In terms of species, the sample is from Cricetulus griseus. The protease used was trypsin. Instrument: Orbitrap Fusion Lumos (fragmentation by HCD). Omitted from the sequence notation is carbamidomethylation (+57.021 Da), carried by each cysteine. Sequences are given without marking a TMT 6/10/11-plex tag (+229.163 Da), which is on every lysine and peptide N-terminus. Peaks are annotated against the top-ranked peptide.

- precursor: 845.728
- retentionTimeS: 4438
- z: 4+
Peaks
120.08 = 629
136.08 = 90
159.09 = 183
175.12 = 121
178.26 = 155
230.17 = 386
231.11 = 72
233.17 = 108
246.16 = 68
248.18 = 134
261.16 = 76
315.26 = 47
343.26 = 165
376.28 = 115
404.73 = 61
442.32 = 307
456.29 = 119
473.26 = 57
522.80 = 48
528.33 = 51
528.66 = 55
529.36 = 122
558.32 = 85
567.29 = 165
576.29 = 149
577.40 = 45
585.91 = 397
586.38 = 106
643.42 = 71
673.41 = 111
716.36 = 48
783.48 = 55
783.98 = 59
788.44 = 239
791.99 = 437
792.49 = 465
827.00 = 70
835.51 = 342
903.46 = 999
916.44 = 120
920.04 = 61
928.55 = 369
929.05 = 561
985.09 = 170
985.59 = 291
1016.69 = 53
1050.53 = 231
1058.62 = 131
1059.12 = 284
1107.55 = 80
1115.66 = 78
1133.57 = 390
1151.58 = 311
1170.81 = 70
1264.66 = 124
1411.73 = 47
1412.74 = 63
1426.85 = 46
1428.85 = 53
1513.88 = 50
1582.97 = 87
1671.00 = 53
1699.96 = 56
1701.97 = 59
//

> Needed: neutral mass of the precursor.
Using (m/z − 1.00728) × 4, the mass is 3378.883 Da.

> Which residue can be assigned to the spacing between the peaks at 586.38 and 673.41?
The gap is 87.03, which matches serine (S), residue mass 87.03.

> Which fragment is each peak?
903.46 b7, 120.08 immonium F, 929.05 y12²⁺ iso1, 792.49 y10²⁺ iso1, 791.99 y10²⁺, 585.91 y6²⁺, 1133.57 b9-H2O, 230.17 whole tag, 928.55 y12²⁺, 835.51 y11²⁺, 1151.58 b9, 442.32 b2, 985.59 y13²⁺ iso1, 1059.12 y14²⁺ iso1, 788.44 b6, 1050.53 b8, 159.09 immonium W, 985.09 y13²⁺, 343.26 b1, 1058.62 y14²⁺, 1264.66 b10, 529.36 b3, 175.12 y1, 456.29 y4, 673.41 b5, 233.17 internal LF-CO, 586.38 b4, 1582.97 y10, 261.16 internal LF, 643.42 y7²⁺, 1170.81 y6, 827.00 y11-NH3²⁺, 246.16 y2, 1412.74 b11 iso1, 920.04 y12-NH3²⁺, 783.98 y10-NH3²⁺ iso1, 528.66 y10³⁺ iso1, 783.48 y10-NH3²⁺, 528.33 y10³⁺, 315.26 a1, 1411.73 b11, 577.40 y6-NH3²⁺

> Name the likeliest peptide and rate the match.
LVSGSDDFTLFLWSPAEDKKPLAR (99%)

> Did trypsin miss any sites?
After K19; 1 in total.

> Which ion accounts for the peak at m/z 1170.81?
The ion y6 accounts for m/z 1170.81: the last 6 residues (KKPLAR), charge 1+.

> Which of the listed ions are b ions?
b1, b2, b3, b4, b5, b6, b7, b8, b9, b10 and b11.

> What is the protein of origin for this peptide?
Notchless protein homolog 1 (Nle1, A0A9J7GD12), residues 346 to 369 (other genes whose proteins hold it: 1).